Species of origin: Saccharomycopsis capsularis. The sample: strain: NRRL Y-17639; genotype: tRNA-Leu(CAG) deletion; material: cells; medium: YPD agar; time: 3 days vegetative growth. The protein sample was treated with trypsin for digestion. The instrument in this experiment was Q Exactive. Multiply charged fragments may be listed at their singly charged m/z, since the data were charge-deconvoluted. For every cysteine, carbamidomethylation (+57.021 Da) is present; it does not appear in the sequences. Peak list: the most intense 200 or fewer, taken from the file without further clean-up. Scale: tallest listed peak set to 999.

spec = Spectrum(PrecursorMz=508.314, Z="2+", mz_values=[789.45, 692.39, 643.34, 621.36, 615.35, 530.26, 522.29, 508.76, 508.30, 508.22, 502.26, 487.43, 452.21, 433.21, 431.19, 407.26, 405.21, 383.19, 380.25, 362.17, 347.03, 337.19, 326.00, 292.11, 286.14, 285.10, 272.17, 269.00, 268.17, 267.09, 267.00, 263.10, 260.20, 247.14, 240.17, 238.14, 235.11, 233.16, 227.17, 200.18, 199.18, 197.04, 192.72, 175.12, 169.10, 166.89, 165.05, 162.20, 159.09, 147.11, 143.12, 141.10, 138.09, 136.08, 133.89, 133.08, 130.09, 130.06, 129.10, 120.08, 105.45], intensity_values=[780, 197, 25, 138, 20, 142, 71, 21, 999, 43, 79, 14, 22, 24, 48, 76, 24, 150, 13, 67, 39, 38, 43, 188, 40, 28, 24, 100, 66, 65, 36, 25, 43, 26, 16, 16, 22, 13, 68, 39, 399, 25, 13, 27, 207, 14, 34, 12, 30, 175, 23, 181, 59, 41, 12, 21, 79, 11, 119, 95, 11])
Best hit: LLPAVDFIK [high]
Modifications: none
Cleavages seen: 7 of 8
Protein: Rsc9 protein (DASC09_024050, A0AAV5QJE3)
Protein positions: 474-482
Observed mass: 1014.613 Da
Stretches of unproven order: none
Fragment matches: y7 at 789.45, a2 at 199.18, int. PA at 169.10, y6 at 692.39, int. PA-CO at 141.10, y1 at 147.11, int. PAVD at 383.19, int. PAVDF at 530.26, y5 at 621.36, y1-H2O at 129.10, immonium F at 120.08, y1-NH3 at 130.09, y3 at 407.26, y4 at 522.29, b2 at 227.17, int. VDF at 362.17, int. PAV at 268.17, y2 at 260.20, int. AVD at 286.14, a2 isotope at 200.18, int. PAVDFI at 643.34, int. DF at 263.10, int. AVDF at 433.21, int. DF-CO at 235.11